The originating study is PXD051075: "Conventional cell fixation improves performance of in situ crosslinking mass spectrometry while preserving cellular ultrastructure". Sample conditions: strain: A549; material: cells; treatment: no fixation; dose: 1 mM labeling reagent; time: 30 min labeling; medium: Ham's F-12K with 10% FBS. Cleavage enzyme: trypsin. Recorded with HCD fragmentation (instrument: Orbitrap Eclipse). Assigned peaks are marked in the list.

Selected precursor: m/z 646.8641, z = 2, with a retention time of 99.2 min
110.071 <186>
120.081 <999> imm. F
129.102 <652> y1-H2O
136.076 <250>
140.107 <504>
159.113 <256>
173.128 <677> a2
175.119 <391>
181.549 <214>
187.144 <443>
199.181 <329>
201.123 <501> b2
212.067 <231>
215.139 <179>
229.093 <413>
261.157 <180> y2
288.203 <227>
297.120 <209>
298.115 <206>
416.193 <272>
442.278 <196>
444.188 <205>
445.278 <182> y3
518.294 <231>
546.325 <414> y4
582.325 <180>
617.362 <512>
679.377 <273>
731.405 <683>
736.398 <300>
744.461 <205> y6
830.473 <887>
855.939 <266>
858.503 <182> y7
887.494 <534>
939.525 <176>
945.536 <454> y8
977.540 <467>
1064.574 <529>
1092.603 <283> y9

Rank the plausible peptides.
SLFSNVVTK(prop)NK 90%

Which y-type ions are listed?
y2, y3, y4, y6, y7, y8 and y9.